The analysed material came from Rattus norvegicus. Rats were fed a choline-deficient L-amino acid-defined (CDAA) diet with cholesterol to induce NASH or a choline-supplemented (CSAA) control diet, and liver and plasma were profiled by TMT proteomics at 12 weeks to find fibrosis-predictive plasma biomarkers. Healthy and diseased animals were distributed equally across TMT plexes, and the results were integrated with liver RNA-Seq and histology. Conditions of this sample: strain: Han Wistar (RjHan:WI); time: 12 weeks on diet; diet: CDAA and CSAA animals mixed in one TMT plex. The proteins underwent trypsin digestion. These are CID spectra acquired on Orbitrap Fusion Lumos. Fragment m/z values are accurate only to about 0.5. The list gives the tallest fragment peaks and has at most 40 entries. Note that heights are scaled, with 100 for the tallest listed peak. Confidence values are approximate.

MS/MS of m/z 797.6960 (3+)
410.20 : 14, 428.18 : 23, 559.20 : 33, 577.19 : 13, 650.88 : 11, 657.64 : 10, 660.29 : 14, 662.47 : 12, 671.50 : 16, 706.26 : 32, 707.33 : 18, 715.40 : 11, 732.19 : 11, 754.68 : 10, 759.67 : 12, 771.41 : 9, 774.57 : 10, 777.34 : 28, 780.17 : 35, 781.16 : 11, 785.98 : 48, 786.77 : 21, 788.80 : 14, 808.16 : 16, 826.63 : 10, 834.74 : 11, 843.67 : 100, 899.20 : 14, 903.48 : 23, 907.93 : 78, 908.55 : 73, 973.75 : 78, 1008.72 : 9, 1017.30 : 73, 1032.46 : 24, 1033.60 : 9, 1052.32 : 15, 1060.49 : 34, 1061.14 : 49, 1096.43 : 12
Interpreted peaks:
428.18: b5-H2O
559.20: b6-H2O
577.19: b6
660.29: y5
671.50: b13-H2O^2
706.26: b7
707.33: b7 M+1
759.67: y12^2
771.41: y6-H2O
777.34: b8
808.16: y13^2
843.67: y14^2
903.48: y7
907.93: y15^2
973.75: y16^2
1017.30: y17^2
1032.46: y8
1033.60: y8 M+1
1060.49: y18^2
1096.43: y19^2
Likeliest peptide: [Acetyl]-ASASSMEAPIC[Carbamidomethyl]LVENENEELR - 0.99
Chemical formula: C97H159N27O39S2
Theoretical neutral mass: 2390.0730 Da
Matched intensity: 62%
Precursor neutral mass: 2390.066 Da